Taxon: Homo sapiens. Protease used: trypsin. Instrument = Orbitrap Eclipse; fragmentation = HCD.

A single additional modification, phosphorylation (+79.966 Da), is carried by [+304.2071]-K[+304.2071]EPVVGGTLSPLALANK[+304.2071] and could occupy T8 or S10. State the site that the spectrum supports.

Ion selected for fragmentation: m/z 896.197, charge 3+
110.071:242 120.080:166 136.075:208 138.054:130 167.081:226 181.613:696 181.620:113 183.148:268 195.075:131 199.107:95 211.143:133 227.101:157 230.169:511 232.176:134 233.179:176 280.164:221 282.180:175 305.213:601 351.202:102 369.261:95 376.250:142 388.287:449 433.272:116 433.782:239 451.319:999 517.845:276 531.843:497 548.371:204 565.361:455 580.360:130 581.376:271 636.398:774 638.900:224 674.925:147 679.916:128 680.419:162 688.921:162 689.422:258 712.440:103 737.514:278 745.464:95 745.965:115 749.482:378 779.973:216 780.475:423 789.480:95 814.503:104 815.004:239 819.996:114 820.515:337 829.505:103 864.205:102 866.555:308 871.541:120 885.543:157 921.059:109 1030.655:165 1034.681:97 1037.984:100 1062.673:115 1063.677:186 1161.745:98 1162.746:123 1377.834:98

With the modification at S10, the peptide reads [+304.2071]-K[+304.2071]EPVVGGTLS[+79.9663]PLALANK[+304.2071]. Placement on S10 fits b8++ at 688.921 and b9++ at 745.464; placement on T8 does not.

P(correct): 95%
What each peak is:
m/z 451.319: y1
m/z 565.361: y2
m/z 636.398: y3
m/z 749.482: y4
m/z 820.515: y5
m/z 1030.655: y7
m/z 737.514: b1
m/z 369.261: b1++
m/z 866.555: b2
m/z 433.782: b2++
m/z 1062.673: b4
m/z 531.843: b4++
m/z 1161.745: b5
m/z 581.376: b5++
m/z 688.921: b8++
m/z 745.464: b9++
m/z 679.916: b8-H2O++
m/z 779.973: b10-H3PO4++
m/z 1034.681: a4
m/z 282.180: internal PLA
m/z 305.213: tag ion
m/z 680.419: b8-H2O++ isotope
m/z 689.422: b8++ isotope
m/z 745.965: b9++ isotope
m/z 1162.746: b5 isotope